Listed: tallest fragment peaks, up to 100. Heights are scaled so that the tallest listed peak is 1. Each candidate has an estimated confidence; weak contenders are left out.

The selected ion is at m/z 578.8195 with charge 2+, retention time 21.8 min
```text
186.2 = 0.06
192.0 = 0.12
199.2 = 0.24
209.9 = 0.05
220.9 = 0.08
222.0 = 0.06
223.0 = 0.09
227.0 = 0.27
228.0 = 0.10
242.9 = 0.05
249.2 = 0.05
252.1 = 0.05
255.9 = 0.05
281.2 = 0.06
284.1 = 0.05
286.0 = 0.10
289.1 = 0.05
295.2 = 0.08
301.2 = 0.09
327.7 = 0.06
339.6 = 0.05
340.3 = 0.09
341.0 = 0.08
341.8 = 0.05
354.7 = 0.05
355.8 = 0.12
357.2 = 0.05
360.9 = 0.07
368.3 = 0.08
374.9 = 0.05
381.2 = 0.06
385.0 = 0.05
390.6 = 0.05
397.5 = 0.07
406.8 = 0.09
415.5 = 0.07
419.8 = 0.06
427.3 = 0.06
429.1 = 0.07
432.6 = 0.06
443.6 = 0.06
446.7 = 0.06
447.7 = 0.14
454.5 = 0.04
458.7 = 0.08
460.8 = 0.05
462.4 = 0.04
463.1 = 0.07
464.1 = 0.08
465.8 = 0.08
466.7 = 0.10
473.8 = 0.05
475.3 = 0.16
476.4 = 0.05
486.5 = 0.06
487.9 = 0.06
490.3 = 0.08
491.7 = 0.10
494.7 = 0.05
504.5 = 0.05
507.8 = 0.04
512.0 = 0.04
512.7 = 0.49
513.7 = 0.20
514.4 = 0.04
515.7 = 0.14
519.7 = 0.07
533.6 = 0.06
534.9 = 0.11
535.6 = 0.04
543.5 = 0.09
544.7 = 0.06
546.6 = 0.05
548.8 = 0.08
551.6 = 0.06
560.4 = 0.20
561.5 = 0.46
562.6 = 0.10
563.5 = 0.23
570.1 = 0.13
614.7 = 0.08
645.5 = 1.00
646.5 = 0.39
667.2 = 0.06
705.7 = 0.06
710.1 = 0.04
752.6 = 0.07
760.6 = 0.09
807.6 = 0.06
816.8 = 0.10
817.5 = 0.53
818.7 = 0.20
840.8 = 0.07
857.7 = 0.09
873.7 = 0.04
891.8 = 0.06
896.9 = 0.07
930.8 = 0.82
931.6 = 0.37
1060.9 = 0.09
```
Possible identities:
1. LILGDPGTGASR 95%
Chemical formula: C49H85N15O17
Share of listed intensity explained: 40%
Backbone bonds with an ion: 4 of 11
Protein: Lipoprotein (SLIV_35570, A0ABM5RC99)
Peaks accounted for:
645.5	y7+
930.8	y10+
817.5	y9+
512.7	b5+
646.5	y7+ 13C
931.6	y10+ 13C
199.2	a2+
513.7	b5+ 13C
818.7	y9+ 13C
570.1	prec-H2O++
760.6	y8+
340.3	b3+
397.5	b4+

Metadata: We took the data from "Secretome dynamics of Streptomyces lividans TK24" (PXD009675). The sample is from Streptomyces lividans TK24. Sample details: strain: TK24; material: culture supernatant (secretome); medium: minimal medium; time: late-log exponential phase; method: in-solution digestion. Proteolytic enzyme: trypsin. Which fragmentation method? CID. Fragment m/z values are accurate only to about 0.5.